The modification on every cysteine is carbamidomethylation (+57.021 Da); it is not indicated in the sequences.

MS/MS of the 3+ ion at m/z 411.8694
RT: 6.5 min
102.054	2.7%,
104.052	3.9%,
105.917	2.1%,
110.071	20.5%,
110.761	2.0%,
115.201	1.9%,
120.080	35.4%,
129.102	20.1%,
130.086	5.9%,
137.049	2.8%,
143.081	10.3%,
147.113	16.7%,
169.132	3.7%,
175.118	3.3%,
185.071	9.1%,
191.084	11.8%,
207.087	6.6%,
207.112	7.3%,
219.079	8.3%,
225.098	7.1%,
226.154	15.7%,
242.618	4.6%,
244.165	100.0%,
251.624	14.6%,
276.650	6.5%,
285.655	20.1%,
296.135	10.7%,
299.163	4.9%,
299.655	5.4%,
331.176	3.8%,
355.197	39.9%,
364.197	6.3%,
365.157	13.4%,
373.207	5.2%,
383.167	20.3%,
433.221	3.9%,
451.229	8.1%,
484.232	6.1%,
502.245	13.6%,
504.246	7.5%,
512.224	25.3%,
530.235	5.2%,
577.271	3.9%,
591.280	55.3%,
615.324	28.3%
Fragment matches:
  102.054 imm(E)
  104.052 imm(M)
  110.071 imm(H)
  120.080 imm(F)
  129.102 y_1-H2O+
  130.086 y_1-NH3+
  147.113 y_1+
  191.084 internal SM-CO
  207.087 internal HS-H2O
  219.079 internal SM
  225.098 internal HS
  226.154 y_2-H2O+
  244.165 y_2+
  296.135 b_3+
  355.197 y_3-H2O+
  365.157 b_4-H2O+
  373.207 y_3+
  383.167 b_4+
  504.246 y_4+
  512.224 b_5-H2O+
  530.235 b_5+
  591.280 y_5+
Candidate sequences: {"GTHSFISMEPK": 0.99}
Chemical formula: C54H84N14O17S
Error: +0.3 ppm
Bond coverage: 8 of 10
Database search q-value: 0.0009
Measured neutral mass: 1232.586 Da

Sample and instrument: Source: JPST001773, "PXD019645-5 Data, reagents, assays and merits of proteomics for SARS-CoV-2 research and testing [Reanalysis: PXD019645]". The protease used was trypsin. Acquired on Orbitrap Fusion Lumos.